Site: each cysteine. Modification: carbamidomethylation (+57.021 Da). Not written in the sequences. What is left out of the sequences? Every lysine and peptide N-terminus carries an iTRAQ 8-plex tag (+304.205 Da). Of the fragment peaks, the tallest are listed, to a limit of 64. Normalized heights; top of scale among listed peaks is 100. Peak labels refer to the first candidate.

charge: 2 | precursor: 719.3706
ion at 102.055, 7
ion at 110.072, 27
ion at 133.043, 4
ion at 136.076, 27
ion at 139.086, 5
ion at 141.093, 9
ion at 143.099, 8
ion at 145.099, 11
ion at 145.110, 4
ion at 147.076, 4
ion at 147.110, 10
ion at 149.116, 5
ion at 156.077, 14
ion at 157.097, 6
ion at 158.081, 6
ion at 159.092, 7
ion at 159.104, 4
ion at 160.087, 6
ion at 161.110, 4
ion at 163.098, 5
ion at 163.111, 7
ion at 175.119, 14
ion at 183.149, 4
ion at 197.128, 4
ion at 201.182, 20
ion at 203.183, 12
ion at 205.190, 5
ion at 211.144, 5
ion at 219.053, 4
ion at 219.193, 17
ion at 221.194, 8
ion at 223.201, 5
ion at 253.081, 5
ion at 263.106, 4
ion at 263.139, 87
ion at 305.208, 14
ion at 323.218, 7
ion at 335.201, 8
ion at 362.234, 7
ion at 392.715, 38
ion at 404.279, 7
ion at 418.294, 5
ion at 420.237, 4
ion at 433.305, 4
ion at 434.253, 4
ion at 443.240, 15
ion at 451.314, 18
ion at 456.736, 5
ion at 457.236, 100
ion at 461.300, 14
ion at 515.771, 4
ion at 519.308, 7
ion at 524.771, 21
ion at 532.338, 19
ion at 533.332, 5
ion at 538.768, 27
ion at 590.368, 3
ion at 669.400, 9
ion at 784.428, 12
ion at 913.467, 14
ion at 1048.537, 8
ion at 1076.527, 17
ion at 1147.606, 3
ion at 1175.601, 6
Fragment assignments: y2 at 263.14; b1 at 362.23; b2 at 461.30; b3 at 532.34; b4 at 669.40; b5 at 784.43; b5^2+ at 392.72; b6 at 913.47; b6^2+ at 457.24; b7 at 1076.53; b7^2+ at 538.77; b8 at 1175.60; a2 at 433.31; a7 at 1048.54; a8 at 1147.61; int(VP) at 197.13; immonium E at 102.06; immonium H at 110.07; immonium Y at 136.08
Match: GVAHDEYVPF [99%]
Modified residues: only the fixed ones
Formula: C60[13C]7H96N15[15N]O19
Explained intensity: 55%
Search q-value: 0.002
Protein match: Malectin domain-containing protein (C7M84_014425, A0A423STH6)
Location: 113-122
Taxon: Penaeus vannamei
Observed mass: 1436.727 Da

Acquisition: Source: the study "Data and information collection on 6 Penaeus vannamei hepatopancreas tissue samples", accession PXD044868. This sample is of Penaeus vannamei origin. Experimental condition: material: hepatopancreas; treatment: white spot syndrome virus infection; time: 12 h post infection. The sample was digested using trypsin. MS instrument: Q Exactive HF.